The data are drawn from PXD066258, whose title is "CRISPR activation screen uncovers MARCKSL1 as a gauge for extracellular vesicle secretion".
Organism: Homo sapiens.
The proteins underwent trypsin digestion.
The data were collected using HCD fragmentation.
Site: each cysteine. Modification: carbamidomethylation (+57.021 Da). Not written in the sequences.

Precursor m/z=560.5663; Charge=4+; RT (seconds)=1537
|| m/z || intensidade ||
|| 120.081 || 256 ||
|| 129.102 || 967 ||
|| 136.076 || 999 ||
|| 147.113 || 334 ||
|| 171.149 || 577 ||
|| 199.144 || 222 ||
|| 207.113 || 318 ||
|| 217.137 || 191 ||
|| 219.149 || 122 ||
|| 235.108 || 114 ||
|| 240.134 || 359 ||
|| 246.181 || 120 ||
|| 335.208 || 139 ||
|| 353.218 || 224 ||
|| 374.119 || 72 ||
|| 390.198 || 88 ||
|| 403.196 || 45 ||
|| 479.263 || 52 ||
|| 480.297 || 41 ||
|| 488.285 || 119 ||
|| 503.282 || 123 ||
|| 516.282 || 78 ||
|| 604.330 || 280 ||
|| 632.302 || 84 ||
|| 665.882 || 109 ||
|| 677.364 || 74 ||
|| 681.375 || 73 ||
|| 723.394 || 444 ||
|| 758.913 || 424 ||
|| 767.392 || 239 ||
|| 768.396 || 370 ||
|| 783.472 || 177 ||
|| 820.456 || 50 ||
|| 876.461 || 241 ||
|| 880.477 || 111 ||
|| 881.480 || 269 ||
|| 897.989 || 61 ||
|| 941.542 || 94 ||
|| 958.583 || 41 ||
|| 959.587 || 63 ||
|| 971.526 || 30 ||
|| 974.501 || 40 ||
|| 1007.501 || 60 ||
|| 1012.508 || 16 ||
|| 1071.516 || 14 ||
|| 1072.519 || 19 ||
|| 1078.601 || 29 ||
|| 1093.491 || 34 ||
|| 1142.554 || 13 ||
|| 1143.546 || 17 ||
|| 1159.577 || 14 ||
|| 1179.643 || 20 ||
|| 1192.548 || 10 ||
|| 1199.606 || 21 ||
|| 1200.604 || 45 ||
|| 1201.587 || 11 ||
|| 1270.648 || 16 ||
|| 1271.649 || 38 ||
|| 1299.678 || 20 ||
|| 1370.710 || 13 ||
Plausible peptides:
1. VVVFDKTGTITHGTPVVNQVK (confident, 99%)
PTMs: none; Intensity explained: 33%; Cleavages seen: 10 of 20; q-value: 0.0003; Protein: Copper-transporting ATPase 1 (ATP7A, Q04656); Position in protein: 1040-1060; Protein's organism: Homo sapiens; Neutral mass: 2238.236 Da
What each peak is: immonium F = 120.081; y1-H2O = 129.102; y1 = 147.113; a2 = 171.149; b2 = 199.144; y2 = 246.181; y4 = 488.285; y7 = 783.472; y17^2 = 897.989; y9 = 941.542; y18^2 = 971.526; y10 = 1078.601; y11 = 1179.643